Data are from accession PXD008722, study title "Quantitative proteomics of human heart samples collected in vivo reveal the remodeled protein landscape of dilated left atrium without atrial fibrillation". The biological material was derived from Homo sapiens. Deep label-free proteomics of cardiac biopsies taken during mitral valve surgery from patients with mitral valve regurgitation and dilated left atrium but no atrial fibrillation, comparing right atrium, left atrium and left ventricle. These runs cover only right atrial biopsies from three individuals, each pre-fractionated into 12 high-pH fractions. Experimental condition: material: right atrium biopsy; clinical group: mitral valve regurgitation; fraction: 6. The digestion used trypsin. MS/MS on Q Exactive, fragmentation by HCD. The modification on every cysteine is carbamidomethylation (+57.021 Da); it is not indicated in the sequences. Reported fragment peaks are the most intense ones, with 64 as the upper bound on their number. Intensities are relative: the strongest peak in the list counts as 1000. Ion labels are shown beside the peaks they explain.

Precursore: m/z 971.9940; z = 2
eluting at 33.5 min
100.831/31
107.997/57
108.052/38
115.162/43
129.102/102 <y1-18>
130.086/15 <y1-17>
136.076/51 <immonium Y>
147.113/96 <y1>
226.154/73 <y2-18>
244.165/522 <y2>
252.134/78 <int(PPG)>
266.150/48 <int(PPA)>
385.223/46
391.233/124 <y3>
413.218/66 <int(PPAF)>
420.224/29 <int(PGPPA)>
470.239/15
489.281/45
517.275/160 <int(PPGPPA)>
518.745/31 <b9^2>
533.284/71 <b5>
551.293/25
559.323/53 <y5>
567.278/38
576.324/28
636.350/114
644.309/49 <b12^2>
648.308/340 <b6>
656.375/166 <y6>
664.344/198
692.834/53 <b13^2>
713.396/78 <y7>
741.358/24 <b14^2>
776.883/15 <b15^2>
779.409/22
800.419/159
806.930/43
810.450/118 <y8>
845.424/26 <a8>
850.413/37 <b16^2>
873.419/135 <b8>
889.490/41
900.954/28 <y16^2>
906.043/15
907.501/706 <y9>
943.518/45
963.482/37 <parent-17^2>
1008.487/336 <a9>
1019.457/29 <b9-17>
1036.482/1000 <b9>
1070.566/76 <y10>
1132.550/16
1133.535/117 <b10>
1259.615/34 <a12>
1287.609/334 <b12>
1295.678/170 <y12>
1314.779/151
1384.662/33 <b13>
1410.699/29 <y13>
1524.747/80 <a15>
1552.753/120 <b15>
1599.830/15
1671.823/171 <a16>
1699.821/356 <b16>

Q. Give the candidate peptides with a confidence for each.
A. AAYARDPQYPPGPPAFPK
Conf.: almost certain

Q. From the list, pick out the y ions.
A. y1, y2, y3, y5, y6, y7, y8, y9, y10, y12, y13 and y16.

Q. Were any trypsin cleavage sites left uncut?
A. Total missed: 1 (after R5).

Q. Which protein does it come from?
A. Titin (TTN, Q8WZ42), residues 20506 to 20523.